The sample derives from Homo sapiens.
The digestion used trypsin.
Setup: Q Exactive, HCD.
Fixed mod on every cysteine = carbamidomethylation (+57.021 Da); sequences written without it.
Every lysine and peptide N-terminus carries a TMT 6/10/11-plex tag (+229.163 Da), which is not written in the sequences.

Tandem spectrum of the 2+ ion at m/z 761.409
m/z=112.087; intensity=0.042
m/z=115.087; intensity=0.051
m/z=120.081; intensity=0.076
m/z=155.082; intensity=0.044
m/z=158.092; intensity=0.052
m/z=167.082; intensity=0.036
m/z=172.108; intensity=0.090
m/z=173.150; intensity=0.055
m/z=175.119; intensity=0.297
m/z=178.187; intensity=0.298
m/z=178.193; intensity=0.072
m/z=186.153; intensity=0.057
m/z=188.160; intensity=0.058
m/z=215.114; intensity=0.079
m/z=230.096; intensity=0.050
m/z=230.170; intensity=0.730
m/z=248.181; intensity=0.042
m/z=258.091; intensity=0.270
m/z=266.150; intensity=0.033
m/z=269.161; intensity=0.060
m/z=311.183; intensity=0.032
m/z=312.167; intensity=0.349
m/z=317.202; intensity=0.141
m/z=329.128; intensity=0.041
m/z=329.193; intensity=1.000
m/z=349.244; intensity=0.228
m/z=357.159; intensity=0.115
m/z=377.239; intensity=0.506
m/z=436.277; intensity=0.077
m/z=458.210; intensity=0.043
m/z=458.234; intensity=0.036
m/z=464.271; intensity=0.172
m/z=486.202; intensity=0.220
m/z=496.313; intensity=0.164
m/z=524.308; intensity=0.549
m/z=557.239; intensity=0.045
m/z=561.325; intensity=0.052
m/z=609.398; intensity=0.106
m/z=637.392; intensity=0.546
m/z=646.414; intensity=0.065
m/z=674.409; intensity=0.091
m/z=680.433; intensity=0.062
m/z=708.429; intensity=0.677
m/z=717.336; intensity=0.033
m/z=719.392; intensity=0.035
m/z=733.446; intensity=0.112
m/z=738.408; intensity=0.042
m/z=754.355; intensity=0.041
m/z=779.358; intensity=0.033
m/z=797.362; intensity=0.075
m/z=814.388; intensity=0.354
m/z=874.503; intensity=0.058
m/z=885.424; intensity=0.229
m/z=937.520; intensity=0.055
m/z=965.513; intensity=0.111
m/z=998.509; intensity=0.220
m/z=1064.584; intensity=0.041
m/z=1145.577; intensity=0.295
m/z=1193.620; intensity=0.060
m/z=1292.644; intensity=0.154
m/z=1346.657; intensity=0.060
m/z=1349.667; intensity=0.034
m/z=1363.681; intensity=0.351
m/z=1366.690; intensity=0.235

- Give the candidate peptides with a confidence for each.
  FFLAPCVEPGR (99%)

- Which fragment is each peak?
  329.193	y(3)
230.170	cleaved tag
708.429	b(4)
524.308	b(2)
637.392	b(3)
377.239	b(1)
814.388	y(7)
312.167	y(3)-NH3
175.119	y(1)
1145.577	y(10)
258.091	int. PC
885.424	y(8)
349.244	a(1)
998.509	y(9)
486.202	int. PCVE
496.313	a(2)
357.159	int. PCV
965.513	b(6)
609.398	a(3)
215.114	y(2)-NH3
120.081	Imm-F
797.362	y(7)-NH3
680.433	a(4)
1193.620	b(8)
937.520	a(6)
158.092	y(1)-NH3
230.096	int. PC-CO
155.082	int. PG
112.087	Imm-R-NH3
1064.584	b(7)
329.128	int. APC
458.234	y(4)
717.336	y(6)
311.183	y(3)-H2O

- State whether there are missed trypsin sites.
  There are none.

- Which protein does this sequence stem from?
  NLR family member X1 (NLRX1, Q86UT6), residues 476 to 486.